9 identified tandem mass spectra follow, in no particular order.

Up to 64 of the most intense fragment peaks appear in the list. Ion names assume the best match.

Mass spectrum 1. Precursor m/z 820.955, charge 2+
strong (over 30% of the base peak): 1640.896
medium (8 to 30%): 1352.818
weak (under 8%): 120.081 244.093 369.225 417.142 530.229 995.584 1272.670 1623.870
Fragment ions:
369.225  y3 +PPR
1352.818  y11
417.142  b3 +[Acetyl]-MDQ
530.229  b4 +L
1272.670  b10
995.584  y8-NH3
1640.896  precursor
120.081  immonium F
Putative peptide: [Acetyl]-MDQLVNFIIRPPR [90%]
Calculated mass: 1639.8868 Da | Intensity explained: 97% | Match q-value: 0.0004 | Neutral mass: 1639.895 Da | Order not fixed by the main ion series: M1-D2, V5-R10, P11-R13

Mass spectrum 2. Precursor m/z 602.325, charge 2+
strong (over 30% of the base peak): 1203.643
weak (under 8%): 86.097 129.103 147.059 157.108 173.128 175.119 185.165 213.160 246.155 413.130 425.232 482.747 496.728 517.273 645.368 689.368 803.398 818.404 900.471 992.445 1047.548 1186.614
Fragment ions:
175.119  y1 +R
900.471  y8
1047.548  y9 +F
157.108  y1-H2O
1203.643  precursor
Putative peptide: RFPVAAQMQR [90%]
Calculated mass: 1202.6342 Da | Intensity explained: 70% | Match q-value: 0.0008 | Neutral mass: 1202.635 Da | Order not fixed by the main ion series: P3-Q9

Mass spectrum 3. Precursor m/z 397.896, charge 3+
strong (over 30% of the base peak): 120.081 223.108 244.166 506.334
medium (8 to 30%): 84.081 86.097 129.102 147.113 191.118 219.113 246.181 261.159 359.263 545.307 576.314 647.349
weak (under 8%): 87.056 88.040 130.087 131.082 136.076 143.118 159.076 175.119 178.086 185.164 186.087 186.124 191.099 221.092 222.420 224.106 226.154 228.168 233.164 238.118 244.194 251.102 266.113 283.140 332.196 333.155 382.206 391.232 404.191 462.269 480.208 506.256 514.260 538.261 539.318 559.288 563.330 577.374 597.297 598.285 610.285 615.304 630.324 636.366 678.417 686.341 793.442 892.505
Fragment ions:
147.113  y1 +K
246.181  y2 +V
359.263  y3 +I
506.334  y4 +F
577.374  y5 +A
678.417  y6 +T
793.442  y7 +D
892.505  y8 +V
539.318  y10^2 +GK
514.260  b5
615.304  b6 +T
686.341  b7 +A
129.102  y1-H2O
130.087  y1-NH3
228.168  y2-H2O
283.140  b3-NH3
382.206  b4-NH3
191.118  b4-H2O^2
597.297  b6-H2O
598.285  b6-NH3
87.056  a1
186.124  internal-GK
219.113  internal-AF
233.164  internal-FI-CO
261.159  internal-FI
332.196  internal-AFI
84.081  immonium K-NH3
86.097  immonium L/I
88.040  immonium D
120.081  immonium F
Putative peptide: NGKVDTAFIVK [99%]
Calculated mass: 1190.6659 Da | Intensity explained: 62% | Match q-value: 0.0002 | Neutral mass: 1190.666 Da | Order not fixed by the main ion series: G2-K3

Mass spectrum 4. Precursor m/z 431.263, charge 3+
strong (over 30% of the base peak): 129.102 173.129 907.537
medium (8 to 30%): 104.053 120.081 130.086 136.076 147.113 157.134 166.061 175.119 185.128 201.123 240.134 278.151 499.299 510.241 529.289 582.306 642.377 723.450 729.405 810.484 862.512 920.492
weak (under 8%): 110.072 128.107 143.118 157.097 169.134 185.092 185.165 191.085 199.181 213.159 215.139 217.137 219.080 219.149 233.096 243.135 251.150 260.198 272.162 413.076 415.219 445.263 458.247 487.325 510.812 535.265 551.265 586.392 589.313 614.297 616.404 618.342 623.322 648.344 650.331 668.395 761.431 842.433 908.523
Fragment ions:
147.113  y1 +K
260.198  y2 +L
487.325  y4 +NI
586.392  y5 +V
723.450  y6 +H
810.484  y7 +S
907.537  y8 +P
510.812  y9^2 +L
201.123  b2 +SI
272.162  b3 +A
129.102  y1-H2O
130.086  y1-NH3
445.263  y8-H2O^2
173.129  a2
157.097  internal-PS-CO
157.134  internal-IA-CO
185.092  internal-PS
185.128  internal-IA
535.265  internal-PSHVN
648.344  internal-PSHVNI
110.072  immonium H
Putative peptide: SIALPSHVNILK [95%]
Calculated mass: 1290.7660 Da | Intensity explained: 54% | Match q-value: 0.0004 | Neutral mass: 1290.767 Da | Order not fixed by the main ion series: S1-I2, N9-I10

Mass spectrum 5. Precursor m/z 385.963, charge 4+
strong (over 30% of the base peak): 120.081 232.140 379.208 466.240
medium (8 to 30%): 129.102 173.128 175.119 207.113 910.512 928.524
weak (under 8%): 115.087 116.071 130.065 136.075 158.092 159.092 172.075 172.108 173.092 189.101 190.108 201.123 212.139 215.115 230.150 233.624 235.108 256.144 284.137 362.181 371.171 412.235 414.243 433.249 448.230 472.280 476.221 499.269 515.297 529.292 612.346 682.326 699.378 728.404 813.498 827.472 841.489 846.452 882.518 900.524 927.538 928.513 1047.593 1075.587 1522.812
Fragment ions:
175.119  y1 +R
232.140  y2 +G
379.208  y3 +F
190.108  y3^2
466.240  y4 +S
233.624  y4^2
230.150  b2 +TK
728.404  b6
841.489  b7 +L
928.524  b8 +S
1075.587  b9 +F
158.092  y1-NH3
215.115  y2-NH3
362.181  y3-NH3
448.230  y4-H2O
682.326  y6-H2O
212.139  b2-H2O
910.512  b8-H2O
529.292  b9-H2O^2
813.498  a7
900.524  a8
1047.593  a9
173.128  internal-SL-CO
201.123  internal-SL
207.113  internal-SF-CO
235.108  internal-SF
256.144  internal-PW-CO
284.137  internal-PW
371.171  internal-PWS
412.235  internal-KPW
499.269  internal-KPWS
120.081  immonium F
159.092  immonium W
Putative peptide: TKKPWSLSFSFGR [95%]
Calculated mass: 1539.8198 Da | Intensity explained: 84% | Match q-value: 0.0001 | Neutral mass: 1539.823 Da | Order not fixed by the main ion series: T1-K2, K3-S6

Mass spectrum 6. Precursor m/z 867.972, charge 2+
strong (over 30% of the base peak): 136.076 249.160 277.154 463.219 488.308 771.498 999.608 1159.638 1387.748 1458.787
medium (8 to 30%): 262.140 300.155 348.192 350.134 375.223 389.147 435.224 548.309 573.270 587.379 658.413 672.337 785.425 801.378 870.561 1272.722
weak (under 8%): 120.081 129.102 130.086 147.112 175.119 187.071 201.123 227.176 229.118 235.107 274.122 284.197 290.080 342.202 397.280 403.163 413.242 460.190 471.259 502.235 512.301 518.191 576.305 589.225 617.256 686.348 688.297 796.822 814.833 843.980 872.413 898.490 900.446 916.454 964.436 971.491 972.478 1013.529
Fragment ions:
147.112  y1 +K
262.140  y2 +D
375.223  y3 +L
488.308  y4 +L
587.379  y5 +V
658.413  y6 +A
771.498  y7 +L
870.561  y8 +V
999.608  y9 +E
1159.638  y10 +C[Carbamidomethyl]
1272.722  y11 +I
1387.748  y12 +D
1458.787  y13 +A
277.154  b2 +LY
348.192  b3 +A
463.219  b4 +D
576.305  b5 +I
964.436  b8 +C[Carbamidomethyl]EV
129.102  y1-H2O
130.086  y1-NH3
249.160  a2
435.224  a4
548.309  a5
187.071  internal-AD
201.123  internal-DI-CO
227.176  internal-LL
229.118  internal-DI
235.107  internal-YA
274.122  internal-IC[Carbamidomethyl]
284.197  internal-VLA
290.080  internal-C[Carbamidomethyl]E
300.155  internal-ADI
342.202  internal-EVL
350.134  internal-YAD
389.147  internal-DIC[Carbamidomethyl]
397.280  internal-LAVL
403.163  internal-IC[Carbamidomethyl]E
413.242  internal-EVLA
502.235  internal-IC[Carbamidomethyl]EV
518.191  internal-DIC[Carbamidomethyl]E
136.076  immonium Y
Putative peptide: LYADIC[Carbamidomethyl]EVLAVLLDK [99%]
Calculated mass: 1733.9274 Da | Intensity explained: 88% | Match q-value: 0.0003 | Neutral mass: 1733.929 Da | Order not fixed by the main ion series: L1-Y2

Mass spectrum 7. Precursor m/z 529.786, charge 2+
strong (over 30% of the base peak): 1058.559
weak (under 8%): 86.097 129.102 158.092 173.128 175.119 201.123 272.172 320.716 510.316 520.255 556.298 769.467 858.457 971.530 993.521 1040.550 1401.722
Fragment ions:
175.119  y1 +R
272.172  y2 +P
320.716  y5^2 +IVR
769.467  y6 +E
971.530  y8 +SD
158.092  y1-NH3
510.316  y4-NH3
1058.559  precursor
86.097  immonium L/I
Putative peptide: SSDEIVRPR [90%]
Calculated mass: 1057.5516 Da | Intensity explained: 82% | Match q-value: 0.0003 | Neutral mass: 1057.557 Da | Order not fixed by the main ion series: S2-D3, I5-R7

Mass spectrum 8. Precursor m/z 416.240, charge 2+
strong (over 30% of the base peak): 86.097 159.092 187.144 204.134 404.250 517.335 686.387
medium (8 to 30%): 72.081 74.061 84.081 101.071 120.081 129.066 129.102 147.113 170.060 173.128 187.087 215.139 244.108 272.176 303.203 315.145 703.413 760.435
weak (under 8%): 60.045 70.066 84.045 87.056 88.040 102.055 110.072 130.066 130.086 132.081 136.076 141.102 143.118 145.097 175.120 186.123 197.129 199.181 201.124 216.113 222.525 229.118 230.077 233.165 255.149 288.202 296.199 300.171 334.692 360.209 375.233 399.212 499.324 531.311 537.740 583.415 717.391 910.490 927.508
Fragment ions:
147.113  y1 +K
204.134  y2 +G
303.203  y3 +V
404.250  y4 +T
517.335  y5 +L
703.413  y6 +W
760.435  y7 +G
129.066  b2 +AG
315.145  b3 +W
129.102  y1-H2O
130.086  y1-NH3
186.123  y2-H2O
499.324  y5-H2O
686.387  y6-NH3
101.071  a2
173.128  internal-TV-CO
187.144  internal-LT-CO
197.129  internal-LT-H2O
201.124  internal-TV
215.139  internal-LT
216.113  internal-GW-CO
244.108  internal-GW
272.176  internal-WL-CO
300.171  internal-WL
72.081  immonium V
74.061  immonium T
84.081  immonium K-NH3
86.097  immonium L/I
159.092  immonium W
Putative peptide: AGWLTVGK [99%]
Calculated mass: 830.4650 Da | Intensity explained: 80% | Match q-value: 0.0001 | Neutral mass: 830.465 Da | Order not fixed by the main ion series: none

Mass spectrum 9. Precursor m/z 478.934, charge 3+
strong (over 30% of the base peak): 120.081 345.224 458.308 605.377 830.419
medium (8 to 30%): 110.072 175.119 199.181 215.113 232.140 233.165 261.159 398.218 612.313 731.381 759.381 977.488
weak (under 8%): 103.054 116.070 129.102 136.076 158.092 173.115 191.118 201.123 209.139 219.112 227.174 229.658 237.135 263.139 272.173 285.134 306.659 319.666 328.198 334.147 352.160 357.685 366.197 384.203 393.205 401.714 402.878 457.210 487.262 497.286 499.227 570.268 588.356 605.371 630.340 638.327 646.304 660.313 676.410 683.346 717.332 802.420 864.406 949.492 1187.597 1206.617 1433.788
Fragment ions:
175.119  y1 +R
232.140  y2 +G
345.224  y3 +L
173.115  y3^2
458.308  y4 +I
229.658  y4^2
605.377  y5 +F
676.410  y6 +A
261.159  b2 +LF
398.218  b3 +H
497.286  b4 +V
612.313  b5 +D
306.659  b5^2
759.381  b6 +F
830.419  b7 +A
977.488  b8 +F
158.092  y1-NH3
215.113  y2-NH3
328.198  y3-NH3
233.165  a2
731.381  a6
802.420  a7
949.492  a8
191.118  internal-FA-CO
199.181  internal-IL-CO
209.139  internal-HV-CO
219.112  internal-FA
227.174  internal-IL
237.135  internal-HV
285.134  internal-FH
352.160  internal-HVD
384.203  internal-FHV
499.227  internal-FHVD
110.072  immonium H
120.081  immonium F
Putative peptide: LFHVDFAFILGR [99%]
Calculated mass: 1433.7820 Da | Intensity explained: 89% | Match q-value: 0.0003 | Neutral mass: 1433.780 Da | Order not fixed by the main ion series: L1-F2

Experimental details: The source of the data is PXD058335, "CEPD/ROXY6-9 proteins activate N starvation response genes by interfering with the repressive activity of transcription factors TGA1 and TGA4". Sample origin: Arabidopsis thaliana. Proteolysis was carried out with trypsin. The experiment used Q Exactive HF as its mass spectrometer. Note that fragments of known charge are reported as if singly charged.